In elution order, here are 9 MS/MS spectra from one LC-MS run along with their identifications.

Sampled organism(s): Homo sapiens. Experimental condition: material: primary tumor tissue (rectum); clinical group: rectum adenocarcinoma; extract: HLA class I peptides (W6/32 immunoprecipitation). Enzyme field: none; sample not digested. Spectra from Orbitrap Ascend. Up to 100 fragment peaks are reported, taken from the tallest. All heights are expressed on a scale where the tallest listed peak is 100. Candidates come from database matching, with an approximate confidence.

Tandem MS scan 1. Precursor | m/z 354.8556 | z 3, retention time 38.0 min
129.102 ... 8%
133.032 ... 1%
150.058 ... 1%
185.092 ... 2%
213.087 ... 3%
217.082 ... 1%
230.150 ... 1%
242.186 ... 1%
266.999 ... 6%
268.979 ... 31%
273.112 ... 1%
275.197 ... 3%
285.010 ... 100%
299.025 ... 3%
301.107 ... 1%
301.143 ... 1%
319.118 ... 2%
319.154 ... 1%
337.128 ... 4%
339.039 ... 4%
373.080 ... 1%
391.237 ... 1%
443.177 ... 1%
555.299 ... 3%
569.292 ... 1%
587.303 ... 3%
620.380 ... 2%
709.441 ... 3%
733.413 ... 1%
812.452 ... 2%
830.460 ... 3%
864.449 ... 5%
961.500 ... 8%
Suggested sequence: TPDETKLKM - fairly confident, 90%
Formula: C45H79N11O16S
Calculated mass: 1061.5427 Da
Residues the ladder does not order: D3-E4, T5-K6, L7-K8
Ion assignments:
mz,ion
961.500,y8
864.449,y7
620.380,y5
443.177,b4
391.237,y3
150.058,y1

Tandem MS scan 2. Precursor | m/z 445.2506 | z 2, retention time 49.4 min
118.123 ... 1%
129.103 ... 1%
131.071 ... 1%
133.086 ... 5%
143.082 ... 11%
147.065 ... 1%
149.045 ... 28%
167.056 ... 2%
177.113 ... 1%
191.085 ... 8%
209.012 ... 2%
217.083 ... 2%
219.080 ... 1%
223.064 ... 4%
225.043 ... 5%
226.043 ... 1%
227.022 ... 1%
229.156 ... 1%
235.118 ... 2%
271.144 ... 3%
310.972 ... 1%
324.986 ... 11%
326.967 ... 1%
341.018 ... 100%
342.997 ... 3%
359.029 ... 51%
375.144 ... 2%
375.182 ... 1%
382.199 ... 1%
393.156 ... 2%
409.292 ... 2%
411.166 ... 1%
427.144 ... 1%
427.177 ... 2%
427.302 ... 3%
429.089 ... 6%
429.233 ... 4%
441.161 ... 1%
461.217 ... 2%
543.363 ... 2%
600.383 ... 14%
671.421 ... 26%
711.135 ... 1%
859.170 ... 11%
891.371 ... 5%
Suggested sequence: SMAGVVVRA - fairly confident, 90%
Formula: C37H68N12O11S
Calculated mass: 888.4851 Da
Residues the ladder does not order: S1-M2, V5-A9
Ion assignments:
mz,ion
671.421,y7
600.383,y6
191.085,a2
543.363,y5
219.080,b2

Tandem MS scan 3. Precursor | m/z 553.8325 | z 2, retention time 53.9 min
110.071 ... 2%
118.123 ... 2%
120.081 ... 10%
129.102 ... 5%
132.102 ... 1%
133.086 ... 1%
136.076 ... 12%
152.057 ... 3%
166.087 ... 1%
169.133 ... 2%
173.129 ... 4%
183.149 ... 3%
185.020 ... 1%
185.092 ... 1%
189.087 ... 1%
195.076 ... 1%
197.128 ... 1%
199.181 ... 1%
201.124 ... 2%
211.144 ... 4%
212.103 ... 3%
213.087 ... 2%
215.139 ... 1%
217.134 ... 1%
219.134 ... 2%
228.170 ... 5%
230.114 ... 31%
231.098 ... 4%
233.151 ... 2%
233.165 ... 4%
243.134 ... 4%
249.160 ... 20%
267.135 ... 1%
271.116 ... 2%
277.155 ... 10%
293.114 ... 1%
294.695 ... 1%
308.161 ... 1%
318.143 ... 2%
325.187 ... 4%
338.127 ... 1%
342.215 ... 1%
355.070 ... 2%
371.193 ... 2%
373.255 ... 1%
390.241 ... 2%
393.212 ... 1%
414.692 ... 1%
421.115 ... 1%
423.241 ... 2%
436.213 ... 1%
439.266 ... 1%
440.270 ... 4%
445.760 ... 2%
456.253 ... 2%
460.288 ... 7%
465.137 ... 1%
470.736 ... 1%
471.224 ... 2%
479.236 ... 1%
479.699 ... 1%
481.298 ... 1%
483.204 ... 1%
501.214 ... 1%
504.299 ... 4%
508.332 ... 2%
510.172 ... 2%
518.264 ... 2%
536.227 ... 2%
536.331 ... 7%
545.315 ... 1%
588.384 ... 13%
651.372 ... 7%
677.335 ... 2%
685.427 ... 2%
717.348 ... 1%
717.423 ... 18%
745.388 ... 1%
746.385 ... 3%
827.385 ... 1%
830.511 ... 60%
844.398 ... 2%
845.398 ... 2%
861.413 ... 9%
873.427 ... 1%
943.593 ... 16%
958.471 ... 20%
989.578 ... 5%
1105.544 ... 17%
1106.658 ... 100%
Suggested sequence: YLLEKSRVV - fairly confident, 85%; YLIEKSRVV - doubtful, 10%
Mass alone cannot separate the I and L versions.
Formula: C51H87N13O14
Calculated mass: 1105.6495 Da
Residues the ladder does not order: none
Ion assignments, taking the likeliest candidate:
mz,ion
1106.658,precursor
830.511,y7
249.160,a2
717.423,y6
943.593,y8
588.384,y5
136.076,immonium Y
277.155,b2
460.288,y4
989.578,b8
445.760,b7(2+)
390.241,b3
373.255,y3
545.315,precursor-NH3(2+)
294.695,y5(2+)

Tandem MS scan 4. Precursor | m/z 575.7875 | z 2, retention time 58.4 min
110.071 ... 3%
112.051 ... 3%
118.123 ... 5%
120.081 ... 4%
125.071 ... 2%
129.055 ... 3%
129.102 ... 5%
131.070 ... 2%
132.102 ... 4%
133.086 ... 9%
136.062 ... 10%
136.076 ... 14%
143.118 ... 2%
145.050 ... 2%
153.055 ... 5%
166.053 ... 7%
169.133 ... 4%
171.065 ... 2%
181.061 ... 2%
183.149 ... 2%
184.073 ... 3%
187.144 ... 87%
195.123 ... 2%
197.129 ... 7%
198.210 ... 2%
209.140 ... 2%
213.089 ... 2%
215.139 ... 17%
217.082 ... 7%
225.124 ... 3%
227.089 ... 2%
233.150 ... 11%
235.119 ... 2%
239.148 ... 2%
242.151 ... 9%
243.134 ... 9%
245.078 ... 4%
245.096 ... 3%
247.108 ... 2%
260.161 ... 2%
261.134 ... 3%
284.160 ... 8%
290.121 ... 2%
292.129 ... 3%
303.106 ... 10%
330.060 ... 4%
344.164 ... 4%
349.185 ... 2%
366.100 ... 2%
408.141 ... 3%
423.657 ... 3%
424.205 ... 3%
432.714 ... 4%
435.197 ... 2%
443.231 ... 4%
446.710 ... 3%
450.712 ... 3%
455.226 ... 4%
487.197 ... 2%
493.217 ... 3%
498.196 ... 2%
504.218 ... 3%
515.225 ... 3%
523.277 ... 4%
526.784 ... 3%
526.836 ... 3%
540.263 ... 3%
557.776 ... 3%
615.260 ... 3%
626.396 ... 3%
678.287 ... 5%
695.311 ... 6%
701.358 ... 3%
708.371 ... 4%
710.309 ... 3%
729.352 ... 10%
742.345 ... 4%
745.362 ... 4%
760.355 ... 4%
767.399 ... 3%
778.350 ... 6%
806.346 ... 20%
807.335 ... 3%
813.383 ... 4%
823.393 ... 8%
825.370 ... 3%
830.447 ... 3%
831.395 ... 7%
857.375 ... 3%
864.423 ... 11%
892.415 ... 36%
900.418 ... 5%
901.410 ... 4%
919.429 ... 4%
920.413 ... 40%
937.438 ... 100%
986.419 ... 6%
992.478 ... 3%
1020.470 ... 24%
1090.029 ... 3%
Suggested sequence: M[+15.9949]PVVTSEASTL - fairly confident, 90%
Formula: C48H83N11O19S
Calculated mass: 1149.5587 Da
Residues the ladder does not order: M1-P2, T5-E7
Ion assignments:
mz,ion
215.139,y2-H2O
233.150,y2
831.395,b8
900.418,b9-H2O
742.345,b7-H2O
760.355,b7
443.231,b4
132.102,y1
813.383,b8-H2O
344.164,b3
245.096,b2
767.399,b8-CH4SO
Probably mixed in: TLNDREYQL (2+, m/z 576.29): y2 260.161, y5 708.371, b6 729.352, y6 823.393, b7 892.415, y7 937.438, b8 1020.470

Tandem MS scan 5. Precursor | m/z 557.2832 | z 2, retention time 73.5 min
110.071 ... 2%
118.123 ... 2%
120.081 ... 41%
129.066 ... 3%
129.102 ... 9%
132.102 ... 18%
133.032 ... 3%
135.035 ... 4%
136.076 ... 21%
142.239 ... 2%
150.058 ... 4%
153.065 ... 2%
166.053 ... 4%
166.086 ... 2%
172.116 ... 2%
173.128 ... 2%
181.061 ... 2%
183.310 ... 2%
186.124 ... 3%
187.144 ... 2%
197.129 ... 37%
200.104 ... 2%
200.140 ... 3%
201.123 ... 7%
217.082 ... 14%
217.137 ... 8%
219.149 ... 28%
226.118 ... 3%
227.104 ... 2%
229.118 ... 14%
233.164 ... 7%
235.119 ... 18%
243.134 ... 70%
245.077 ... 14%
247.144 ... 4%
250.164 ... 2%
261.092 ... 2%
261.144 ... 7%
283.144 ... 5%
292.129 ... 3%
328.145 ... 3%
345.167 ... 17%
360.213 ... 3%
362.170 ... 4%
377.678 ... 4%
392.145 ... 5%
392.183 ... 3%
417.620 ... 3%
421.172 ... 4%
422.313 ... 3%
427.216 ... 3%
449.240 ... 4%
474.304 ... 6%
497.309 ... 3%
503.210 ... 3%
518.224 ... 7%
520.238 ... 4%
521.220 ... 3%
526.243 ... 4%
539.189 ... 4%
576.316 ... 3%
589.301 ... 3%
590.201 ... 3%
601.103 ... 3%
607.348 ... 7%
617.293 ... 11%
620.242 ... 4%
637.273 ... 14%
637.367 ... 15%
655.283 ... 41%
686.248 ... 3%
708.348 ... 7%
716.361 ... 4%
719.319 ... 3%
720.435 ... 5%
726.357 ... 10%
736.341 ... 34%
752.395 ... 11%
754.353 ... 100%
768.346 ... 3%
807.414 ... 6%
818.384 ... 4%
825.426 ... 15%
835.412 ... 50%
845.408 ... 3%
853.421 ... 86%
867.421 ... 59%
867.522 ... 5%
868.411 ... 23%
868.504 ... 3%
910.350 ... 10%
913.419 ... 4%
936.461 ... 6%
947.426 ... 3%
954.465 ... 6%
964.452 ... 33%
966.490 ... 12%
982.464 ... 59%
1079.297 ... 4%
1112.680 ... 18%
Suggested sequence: HPQYEVVEI - confident, 99%
Formula: C51H76N12O16
Calculated mass: 1112.5502 Da
Residues the ladder does not order: H1-P2, Q3-Y4
Ion assignments:
mz,ion
754.353,b6
853.421,b7
243.134,y2-H2O
982.464,b8
835.412,b7-H2O
655.283,b5
736.341,b6-H2O
964.452,b8-H2O
136.076,immonium Y
235.119,b2
132.102,y1
345.167,b3-H2O
825.426,a7
637.273,b5-H2O
229.118,internal-EV
617.293,internal-PQYEV
726.357,a6
261.144,y2
201.123,internal-EV-CO
518.224,internal-PQYE
954.465,a8
421.172,internal-QYE
520.238,internal-QYEV
716.361,internal-PQYEVV
377.678,b6(2+)
526.243,b4
226.118,internal-PQ
427.216,b7(2+)
328.145,b5(2+)
392.183,internal-YEV
360.213,y3
292.129,internal-QY
110.071,immonium H
Probably mixed in: FVDDYTVRV (2+, m/z 557.28): b2 247.144, b3 362.170, y4 474.304, y5 637.367, y6 752.395, y7 867.421, y8 966.490

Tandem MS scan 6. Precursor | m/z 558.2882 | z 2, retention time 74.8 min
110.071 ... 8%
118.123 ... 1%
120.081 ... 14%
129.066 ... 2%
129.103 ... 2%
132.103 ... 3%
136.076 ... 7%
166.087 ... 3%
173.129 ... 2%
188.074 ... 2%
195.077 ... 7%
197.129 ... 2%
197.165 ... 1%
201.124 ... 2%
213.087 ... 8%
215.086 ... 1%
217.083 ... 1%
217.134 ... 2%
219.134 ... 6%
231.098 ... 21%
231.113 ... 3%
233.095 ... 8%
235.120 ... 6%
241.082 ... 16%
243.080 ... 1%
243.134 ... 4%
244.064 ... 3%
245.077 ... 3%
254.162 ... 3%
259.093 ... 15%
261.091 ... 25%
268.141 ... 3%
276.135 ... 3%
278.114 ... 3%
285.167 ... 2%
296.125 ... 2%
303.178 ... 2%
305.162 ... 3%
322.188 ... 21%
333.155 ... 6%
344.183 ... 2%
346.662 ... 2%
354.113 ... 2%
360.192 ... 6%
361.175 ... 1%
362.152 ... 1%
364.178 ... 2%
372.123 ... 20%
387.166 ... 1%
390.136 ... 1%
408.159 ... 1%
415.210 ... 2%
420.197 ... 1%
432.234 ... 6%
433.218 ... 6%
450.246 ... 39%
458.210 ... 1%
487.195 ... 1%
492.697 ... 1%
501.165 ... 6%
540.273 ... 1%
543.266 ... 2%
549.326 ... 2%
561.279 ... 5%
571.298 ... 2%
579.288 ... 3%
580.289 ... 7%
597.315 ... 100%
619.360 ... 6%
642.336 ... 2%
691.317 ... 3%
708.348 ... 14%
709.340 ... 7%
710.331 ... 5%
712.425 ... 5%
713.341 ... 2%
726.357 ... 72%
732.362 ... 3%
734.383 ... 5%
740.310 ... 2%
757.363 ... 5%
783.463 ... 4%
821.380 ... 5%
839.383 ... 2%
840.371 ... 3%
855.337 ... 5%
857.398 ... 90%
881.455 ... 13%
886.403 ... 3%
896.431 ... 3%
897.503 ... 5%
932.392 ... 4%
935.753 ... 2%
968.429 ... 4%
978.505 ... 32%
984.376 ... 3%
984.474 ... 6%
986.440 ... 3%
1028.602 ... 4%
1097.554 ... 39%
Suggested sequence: HPFDSRIML - fairly confident, 90%
Formula: C50H78N14O13S
Calculated mass: 1114.5593 Da
Residues the ladder does not order: S5-M8
Ion assignments:
mz,ion
978.505,y8
120.081,immonium F
881.455,y7
110.071,immonium H
235.120,b2
984.474,b8
432.234,y7-H2O(2+)
619.360,y5
734.383,y6
132.103,y1
364.178,b3-H2O

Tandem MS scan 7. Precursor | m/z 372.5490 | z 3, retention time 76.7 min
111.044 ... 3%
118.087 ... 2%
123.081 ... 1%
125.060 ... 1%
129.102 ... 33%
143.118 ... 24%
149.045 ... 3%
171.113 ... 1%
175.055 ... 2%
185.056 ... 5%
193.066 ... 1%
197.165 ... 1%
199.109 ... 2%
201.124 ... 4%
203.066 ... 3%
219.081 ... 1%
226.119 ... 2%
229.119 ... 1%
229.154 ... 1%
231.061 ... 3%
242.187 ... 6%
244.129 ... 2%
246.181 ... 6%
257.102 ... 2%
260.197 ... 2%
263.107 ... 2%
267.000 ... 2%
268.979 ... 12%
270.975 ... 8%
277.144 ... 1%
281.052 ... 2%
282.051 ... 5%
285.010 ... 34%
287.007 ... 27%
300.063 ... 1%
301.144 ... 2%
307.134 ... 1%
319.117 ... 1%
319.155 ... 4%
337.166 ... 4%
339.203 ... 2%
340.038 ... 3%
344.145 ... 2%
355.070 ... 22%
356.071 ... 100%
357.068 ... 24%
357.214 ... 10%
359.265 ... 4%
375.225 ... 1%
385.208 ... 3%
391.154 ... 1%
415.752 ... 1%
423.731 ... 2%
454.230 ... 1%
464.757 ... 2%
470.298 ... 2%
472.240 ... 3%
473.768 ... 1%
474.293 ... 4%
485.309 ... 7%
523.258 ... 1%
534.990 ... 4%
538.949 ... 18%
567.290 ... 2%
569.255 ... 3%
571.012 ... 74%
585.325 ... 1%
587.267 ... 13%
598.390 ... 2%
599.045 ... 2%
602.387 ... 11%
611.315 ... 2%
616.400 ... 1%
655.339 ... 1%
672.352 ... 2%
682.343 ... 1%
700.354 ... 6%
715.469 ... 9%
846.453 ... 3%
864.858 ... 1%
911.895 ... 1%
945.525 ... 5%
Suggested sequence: GLDDIKDLKV - fairly confident, 90%
Formula: C49H86N12O17
Calculated mass: 1114.6234 Da
Residues the ladder does not order: G1-L2
Ion assignments:
mz,ion
143.118,a2
602.387,y5
715.469,y6
246.181,y2
945.525,y8
359.265,y3
474.293,y4
464.757,y8-NH3(2+)
118.087,y1
229.154,y2-NH3
171.113,b2
415.752,y7(2+)

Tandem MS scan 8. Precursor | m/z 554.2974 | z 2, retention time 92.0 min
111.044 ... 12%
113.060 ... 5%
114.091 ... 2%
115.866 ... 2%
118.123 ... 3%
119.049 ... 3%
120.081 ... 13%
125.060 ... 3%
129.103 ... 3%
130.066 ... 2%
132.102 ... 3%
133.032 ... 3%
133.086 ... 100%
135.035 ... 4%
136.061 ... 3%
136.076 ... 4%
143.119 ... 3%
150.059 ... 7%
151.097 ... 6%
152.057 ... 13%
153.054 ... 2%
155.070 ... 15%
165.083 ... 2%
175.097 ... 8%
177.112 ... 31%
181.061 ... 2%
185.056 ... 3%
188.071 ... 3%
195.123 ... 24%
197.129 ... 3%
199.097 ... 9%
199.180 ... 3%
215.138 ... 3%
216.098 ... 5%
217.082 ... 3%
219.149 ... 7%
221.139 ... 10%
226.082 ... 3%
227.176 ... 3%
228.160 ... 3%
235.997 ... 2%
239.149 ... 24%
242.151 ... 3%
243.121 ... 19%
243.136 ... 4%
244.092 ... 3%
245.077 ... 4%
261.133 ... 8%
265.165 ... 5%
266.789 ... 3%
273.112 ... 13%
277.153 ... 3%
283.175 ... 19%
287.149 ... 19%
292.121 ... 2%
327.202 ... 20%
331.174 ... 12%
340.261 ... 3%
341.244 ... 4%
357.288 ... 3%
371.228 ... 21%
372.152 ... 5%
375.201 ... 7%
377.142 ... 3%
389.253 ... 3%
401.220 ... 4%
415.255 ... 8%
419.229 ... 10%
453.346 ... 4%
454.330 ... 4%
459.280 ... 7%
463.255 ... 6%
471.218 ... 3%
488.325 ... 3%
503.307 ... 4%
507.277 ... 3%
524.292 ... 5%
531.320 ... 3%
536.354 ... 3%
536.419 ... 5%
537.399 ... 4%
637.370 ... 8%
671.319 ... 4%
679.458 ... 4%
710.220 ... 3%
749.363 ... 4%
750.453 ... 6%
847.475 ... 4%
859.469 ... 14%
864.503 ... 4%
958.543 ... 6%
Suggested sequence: NEQVLKFVM - fairly confident, 90%
Formula: C50H82N12O14S
Calculated mass: 1106.5794 Da
Residues the ladder does not order: N1-E2, K6-F7
Ion assignments:
mz,ion
859.469,b7
120.081,immonium F
637.370,y5
150.059,y1
958.543,b8
372.152,b3
216.098,a2
524.292,y4
864.503,y7
847.475,y7-NH3
244.092,b2
471.218,b4
226.082,b2-H2O

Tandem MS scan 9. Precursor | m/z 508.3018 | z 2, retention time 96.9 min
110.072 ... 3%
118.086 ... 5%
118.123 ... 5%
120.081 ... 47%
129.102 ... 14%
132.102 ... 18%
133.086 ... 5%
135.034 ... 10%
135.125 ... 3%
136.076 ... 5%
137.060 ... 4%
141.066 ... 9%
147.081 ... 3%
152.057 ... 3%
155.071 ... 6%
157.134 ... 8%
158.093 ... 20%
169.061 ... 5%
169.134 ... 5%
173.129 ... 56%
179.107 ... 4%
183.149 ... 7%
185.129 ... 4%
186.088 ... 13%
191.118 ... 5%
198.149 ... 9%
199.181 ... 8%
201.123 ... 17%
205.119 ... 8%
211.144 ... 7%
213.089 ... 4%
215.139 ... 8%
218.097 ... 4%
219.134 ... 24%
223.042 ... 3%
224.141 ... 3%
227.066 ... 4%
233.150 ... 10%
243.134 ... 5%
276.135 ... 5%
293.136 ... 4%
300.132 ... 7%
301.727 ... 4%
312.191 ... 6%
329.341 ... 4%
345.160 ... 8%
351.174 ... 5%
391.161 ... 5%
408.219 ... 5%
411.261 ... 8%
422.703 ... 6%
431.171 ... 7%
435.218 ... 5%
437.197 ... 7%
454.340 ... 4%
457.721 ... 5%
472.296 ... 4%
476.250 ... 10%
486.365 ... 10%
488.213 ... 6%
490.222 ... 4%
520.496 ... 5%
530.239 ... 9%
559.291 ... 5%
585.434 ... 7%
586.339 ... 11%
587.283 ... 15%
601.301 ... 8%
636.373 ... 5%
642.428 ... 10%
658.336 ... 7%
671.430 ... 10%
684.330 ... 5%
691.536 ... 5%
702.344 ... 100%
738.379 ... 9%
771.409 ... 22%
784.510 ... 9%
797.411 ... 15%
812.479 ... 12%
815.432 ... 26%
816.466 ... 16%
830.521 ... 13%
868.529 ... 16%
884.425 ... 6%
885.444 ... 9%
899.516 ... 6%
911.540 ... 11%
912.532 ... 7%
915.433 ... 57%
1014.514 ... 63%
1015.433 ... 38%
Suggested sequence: NANMVKLLL - fairly confident, 90%
Formula: C45H82N12O12S
Calculated mass: 1014.5896 Da
Residues the ladder does not order: N1-A2
Ion assignments:
mz,ion
158.093,a2
132.102,y1
186.088,b2
830.521,y7
486.365,y4
530.239,b5
431.171,b4
585.434,y5
300.132,b3
658.336,b6
169.061,b2-NH3